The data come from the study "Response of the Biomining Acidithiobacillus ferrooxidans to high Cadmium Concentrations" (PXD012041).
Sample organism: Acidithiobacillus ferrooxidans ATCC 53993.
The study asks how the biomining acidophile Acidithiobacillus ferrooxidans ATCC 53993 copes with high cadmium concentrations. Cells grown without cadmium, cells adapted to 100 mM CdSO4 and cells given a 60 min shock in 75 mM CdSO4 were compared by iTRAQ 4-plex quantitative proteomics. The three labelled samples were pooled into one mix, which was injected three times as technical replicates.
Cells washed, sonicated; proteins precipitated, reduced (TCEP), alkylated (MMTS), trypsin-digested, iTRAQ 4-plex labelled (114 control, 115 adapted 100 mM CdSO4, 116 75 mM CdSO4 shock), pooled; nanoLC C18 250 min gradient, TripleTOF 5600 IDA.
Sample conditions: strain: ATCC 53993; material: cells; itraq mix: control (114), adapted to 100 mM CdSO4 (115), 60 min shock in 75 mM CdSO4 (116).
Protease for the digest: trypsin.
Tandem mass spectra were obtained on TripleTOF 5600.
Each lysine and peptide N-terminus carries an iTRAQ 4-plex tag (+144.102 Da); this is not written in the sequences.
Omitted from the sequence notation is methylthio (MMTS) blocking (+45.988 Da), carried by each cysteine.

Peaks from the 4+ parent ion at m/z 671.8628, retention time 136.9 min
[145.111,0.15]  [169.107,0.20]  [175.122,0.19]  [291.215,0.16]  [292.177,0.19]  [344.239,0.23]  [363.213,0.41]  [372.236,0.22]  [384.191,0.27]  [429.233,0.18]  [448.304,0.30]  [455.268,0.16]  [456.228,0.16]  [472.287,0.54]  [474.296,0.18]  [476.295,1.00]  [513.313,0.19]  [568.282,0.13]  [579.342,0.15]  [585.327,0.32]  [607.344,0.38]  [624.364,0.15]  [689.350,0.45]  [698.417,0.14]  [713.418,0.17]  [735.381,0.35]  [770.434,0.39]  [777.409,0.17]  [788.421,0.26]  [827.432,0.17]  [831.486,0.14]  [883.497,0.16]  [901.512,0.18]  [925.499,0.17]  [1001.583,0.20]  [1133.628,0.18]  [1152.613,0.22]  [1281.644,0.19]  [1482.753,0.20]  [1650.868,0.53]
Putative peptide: FALMQTPTPAALEGERELLAPER
Confidence: 0.90
Other candidates: none close
Chemical formula: C116[13C]3H194N31[15N]O36S | Calculated monoisotopic mass: 2683.4125 Da | Measured neutral mass: 2683.422 Da | Stretches of unproven order: Q5-T8, A10-E17, L19-E22
Peak labels:
b3	476.30
y15	1650.87
b2	363.21
b4	607.34
y5	585.33
a3	448.30
y3-17	384.19
y10-17	1152.61
y1	175.12
y11-17	1281.64
b1	292.18
y14^2	777.41
a4	579.34
y6	698.42